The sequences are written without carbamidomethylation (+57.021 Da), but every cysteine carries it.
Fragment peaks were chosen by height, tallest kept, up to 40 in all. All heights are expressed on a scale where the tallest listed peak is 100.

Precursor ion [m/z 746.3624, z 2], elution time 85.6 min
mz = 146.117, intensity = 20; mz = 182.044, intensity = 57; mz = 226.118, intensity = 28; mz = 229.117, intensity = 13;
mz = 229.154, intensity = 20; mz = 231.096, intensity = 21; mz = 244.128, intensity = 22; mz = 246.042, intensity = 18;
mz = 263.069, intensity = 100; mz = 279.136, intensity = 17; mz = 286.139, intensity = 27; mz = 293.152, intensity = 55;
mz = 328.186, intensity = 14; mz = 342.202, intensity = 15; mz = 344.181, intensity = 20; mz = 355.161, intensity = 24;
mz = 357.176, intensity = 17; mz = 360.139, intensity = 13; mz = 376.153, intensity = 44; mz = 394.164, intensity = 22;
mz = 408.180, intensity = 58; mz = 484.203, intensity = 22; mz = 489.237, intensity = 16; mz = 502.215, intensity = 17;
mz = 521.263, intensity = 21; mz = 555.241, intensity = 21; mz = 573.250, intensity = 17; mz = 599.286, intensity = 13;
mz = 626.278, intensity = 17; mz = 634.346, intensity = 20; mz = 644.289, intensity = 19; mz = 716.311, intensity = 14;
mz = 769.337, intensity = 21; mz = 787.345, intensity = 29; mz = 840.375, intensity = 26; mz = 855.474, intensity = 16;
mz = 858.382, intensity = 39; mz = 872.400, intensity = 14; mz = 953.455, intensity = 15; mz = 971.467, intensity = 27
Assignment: none found
Neutral mass: 1490.710 Da

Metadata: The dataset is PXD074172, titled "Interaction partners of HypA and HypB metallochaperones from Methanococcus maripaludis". Sample: Methanococcus maripaludis. Sample conditions: material: Strep-Tactin affinity-purified protein complexes. Proteins were cut into peptides with trypsin. The experiment used Orbitrap Fusion Lumos as its mass spectrometer.